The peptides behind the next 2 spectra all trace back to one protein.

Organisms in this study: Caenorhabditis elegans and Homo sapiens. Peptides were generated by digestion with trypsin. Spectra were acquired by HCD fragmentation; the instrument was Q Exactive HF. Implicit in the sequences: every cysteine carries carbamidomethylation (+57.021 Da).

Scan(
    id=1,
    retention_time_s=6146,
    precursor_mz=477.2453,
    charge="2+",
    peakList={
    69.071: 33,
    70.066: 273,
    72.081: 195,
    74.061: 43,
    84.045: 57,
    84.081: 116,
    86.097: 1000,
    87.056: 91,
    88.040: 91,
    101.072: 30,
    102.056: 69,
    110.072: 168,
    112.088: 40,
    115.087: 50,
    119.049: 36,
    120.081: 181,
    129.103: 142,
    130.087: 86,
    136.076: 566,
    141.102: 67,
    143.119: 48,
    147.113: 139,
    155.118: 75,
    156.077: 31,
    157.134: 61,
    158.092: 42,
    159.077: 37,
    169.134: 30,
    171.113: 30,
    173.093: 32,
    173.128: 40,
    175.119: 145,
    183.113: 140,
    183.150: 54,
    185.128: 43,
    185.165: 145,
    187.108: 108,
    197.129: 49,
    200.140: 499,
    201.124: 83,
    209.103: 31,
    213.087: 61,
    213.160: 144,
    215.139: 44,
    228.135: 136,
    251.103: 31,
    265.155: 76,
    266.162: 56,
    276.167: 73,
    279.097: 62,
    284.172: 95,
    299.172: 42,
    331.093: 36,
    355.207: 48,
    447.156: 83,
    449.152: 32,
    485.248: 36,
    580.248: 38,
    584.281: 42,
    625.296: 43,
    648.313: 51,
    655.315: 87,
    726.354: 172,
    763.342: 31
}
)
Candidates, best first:
  NLAANDAHK: 0.99
Fragment annotation: y1 = 147.113 | y2 = 284.172 | y3 = 355.207 | y5 = 584.281 | y6 = 655.315 | y7 = 726.354 | b2 = 228.135 | b3 = 299.172 | y1-H2O = 129.103 | y1-NH3 = 130.087 | y2-H2O = 266.162 | a1 = 87.056 | a2 = 200.140 | imm. K-NH3 = 84.081 | imm. L/I = 86.097 | imm. D = 88.040 | imm. H = 110.072

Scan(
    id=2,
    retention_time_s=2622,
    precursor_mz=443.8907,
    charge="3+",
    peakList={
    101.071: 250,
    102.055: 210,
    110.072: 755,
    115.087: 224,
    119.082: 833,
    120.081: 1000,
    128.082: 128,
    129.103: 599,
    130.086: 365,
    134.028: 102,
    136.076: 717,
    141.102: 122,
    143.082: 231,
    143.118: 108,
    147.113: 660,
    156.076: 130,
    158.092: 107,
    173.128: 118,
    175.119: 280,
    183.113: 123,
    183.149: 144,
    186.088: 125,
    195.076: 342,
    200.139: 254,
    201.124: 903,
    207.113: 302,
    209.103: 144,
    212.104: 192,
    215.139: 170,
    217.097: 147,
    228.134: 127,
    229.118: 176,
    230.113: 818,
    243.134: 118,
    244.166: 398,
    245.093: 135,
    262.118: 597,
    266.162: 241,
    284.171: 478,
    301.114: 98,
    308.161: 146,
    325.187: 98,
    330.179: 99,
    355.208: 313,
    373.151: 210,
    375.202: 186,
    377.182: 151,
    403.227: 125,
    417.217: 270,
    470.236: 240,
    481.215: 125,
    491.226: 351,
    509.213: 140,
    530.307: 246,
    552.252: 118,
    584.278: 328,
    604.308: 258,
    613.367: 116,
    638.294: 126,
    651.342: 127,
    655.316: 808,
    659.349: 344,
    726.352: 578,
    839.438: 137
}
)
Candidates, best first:
  TQFNLAANDAHK: 0.99
Fragment annotation: y1 = 147.113 | y2 = 284.171 | y3 = 355.208 | y4 = 470.236 | y5 = 584.278 | y6 = 655.316 | y7 = 726.352 | y8 = 839.438 | b2 = 230.113 | b3 = 377.182 | b4 = 491.226 | b5 = 604.308 | y1-H2O = 129.103 | y1-NH3 = 130.086 | y2-H2O = 266.162 | y6-NH3 = 638.294 | b2-H2O = 212.104 | int AA-CO = 115.087 | int AA = 143.082 | int AN-CO = 158.092 | int AN = 186.088 | int NL-CO = 200.139 | int AH = 209.103 | int NL = 228.134 | int FN = 262.118 | int AND = 301.114 | int FNL = 375.202 | imm. Q = 101.071 | imm. H = 110.072 | imm. F = 120.081

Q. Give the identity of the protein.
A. Probable voltage-dependent anion-selective channel (vdac-1, Q21752, Caenorhabditis elegans).

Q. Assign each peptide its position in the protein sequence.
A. TQFNLAANDAHK (261-272), NLAANDAHK (264-272).

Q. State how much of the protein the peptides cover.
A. Coverage: 12 of 283 residues, 4%.